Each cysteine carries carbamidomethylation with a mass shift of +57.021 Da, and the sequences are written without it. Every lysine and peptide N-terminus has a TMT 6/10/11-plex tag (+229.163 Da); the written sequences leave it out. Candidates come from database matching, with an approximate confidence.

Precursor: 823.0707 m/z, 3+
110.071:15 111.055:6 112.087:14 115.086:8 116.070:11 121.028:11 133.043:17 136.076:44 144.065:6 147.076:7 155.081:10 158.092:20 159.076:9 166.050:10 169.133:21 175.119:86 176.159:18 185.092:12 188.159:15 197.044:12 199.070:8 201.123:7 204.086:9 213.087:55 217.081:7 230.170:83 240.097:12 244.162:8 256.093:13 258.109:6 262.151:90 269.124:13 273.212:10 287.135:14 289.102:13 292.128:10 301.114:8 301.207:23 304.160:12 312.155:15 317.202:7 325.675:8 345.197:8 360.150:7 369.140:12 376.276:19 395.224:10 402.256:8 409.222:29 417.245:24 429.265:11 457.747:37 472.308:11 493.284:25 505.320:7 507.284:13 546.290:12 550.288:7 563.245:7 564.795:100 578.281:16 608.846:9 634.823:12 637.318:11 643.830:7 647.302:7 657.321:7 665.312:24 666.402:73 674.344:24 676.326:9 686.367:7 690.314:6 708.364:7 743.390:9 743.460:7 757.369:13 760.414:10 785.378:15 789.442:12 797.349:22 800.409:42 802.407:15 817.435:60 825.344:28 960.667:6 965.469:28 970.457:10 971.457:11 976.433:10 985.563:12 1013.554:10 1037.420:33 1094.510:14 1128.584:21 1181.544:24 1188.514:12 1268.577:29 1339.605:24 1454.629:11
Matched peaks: 112.087 = imm. R-17, 136.076 = imm. Y, 155.081 = int(GP), 158.092 = y1-17, 159.076 = int(AS), 175.119 = y1, 199.070 = int(SE-18), 217.081 = int(SE), 230.170 = tag ion, 240.097 = int(QE-18), 258.109 = int(QE), 287.135 = y2-17, 292.128 = int(YQ), 304.160 = y2, 312.155 = int(PVD), 409.222 = b6^2, 417.245 = y3, 457.747 = b7^2, 507.284 = b8^2, 546.290 = y4, 564.795 = b9^2, 634.823 = b11-18^2, 643.830 = b11^2, 657.321 = y5-17, 674.344 = y5, 686.367 = b4-17, 743.390 = b5-17, 760.414 = b5, 785.378 = y6-17, 789.442 = a6, 800.409 = b6-17, 802.407 = y6, 817.435 = b6, 965.469 = y7, 985.563 = a8, 1013.554 = b8, 1094.510 = y8, 1128.584 = b9, 1181.544 = y9, 1268.577 = y10, 1339.605 = y11, 1454.629 = y12
Sequence: RQ[+0.9840]TSGGPVDASSEYQQELER (probable, 95%)
PTMs: deamidation on Q2 | Formula: C99[13C]4H164N29[15N]O40 | Calculated mass: 2466.1826 Da | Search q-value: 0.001 | From protein: ATP synthase peripheral stalk subunit F6, mitochondrial (ATP5PF, P18859) | Species: Homo sapiens

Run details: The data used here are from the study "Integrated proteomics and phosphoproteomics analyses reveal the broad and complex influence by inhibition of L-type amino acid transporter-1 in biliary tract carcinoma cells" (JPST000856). The material is from Homo sapiens. Recorded for this sample: strain: KKU-100; material: biliary tract cancer cells; extract: whole proteome. Proteolytic enzyme: trypsin. Instrument | Q Exactive.